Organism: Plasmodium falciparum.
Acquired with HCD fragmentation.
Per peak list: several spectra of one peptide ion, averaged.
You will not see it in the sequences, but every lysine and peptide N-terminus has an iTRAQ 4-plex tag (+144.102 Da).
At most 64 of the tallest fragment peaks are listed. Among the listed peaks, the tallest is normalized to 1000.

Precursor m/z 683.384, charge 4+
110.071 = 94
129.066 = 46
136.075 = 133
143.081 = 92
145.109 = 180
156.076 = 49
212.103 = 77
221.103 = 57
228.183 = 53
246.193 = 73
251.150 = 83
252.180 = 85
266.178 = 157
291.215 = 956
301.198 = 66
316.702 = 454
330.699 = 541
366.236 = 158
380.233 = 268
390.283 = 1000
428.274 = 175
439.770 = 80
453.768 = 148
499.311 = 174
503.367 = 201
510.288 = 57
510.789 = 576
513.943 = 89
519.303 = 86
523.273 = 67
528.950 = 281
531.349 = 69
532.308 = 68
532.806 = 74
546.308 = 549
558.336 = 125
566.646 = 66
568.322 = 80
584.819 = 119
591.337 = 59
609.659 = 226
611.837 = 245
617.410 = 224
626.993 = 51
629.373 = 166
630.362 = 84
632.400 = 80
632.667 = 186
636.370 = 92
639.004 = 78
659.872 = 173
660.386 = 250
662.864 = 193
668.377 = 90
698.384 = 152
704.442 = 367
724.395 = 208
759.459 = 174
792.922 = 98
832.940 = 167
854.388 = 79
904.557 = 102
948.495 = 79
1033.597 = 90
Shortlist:
1. KNEVFNALNEHLESISNIVK [99%]
Modified residues: only the fixed ones
Elemental formula: C113[13C]9H200N31[15N]3O36
Explained intensity: 65%
Cleavages seen: 16 of 19
Peak annotations:
110.071 = 94 = immonium H
129.066 = 46 = unassigned
136.075 = 133 = unassigned
143.081 = 92 = unassigned
145.109 = 180 = tag ion
156.076 = 49 = unassigned
212.103 = 77 = unassigned
221.103 = 57 = unassigned
228.183 = 53 = unassigned
246.193 = 73 = unassigned
251.150 = 83 = HL internal
252.180 = 85 = unassigned
266.178 = 157 = b2 2+
291.215 = 956 = y1
301.198 = 66 = unassigned
316.702 = 454 = unassigned
330.699 = 541 = b3 2+
366.236 = 158 = unassigned
380.233 = 268 = b4 2+
390.283 = 1000 = y2
428.274 = 175 = unassigned
439.770 = 80 = unassigned
453.768 = 148 = b5 2+
499.311 = 174 = unassigned
503.367 = 201 = y3
510.288 = 57 = unassigned
510.789 = 576 = b6 2+
513.943 = 89 = unassigned
519.303 = 86 = unassigned
523.273 = 67 = unassigned
528.950 = 281 = b11 3+
531.349 = 69 = b2
532.308 = 68 = unassigned
532.806 = 74 = unassigned
546.308 = 549 = b7 2+
558.336 = 125 = unassigned
566.646 = 66 = b12 3+
568.322 = 80 = unassigned
584.819 = 119 = unassigned
591.337 = 59 = unassigned
609.659 = 226 = b13 3+
611.837 = 245 = unassigned
617.410 = 224 = y4
626.993 = 51 = unassigned
629.373 = 166 = unassigned
630.362 = 84 = unassigned
632.400 = 80 = a3
632.667 = 186 = unassigned
636.370 = 92 = unassigned
639.004 = 78 = unassigned
659.872 = 173 = b9 2+
660.386 = 250 = b3
662.864 = 193 = unassigned
668.377 = 90 = unassigned
698.384 = 152 = y11-NH3 2+
704.442 = 367 = y5
724.395 = 208 = b10 2+
759.459 = 174 = b4
792.922 = 98 = b11 2+
832.940 = 167 = unassigned
854.388 = 79 = unassigned
904.557 = 102 = y7
948.495 = 79 = b14-H2O 2+
1033.597 = 90 = y8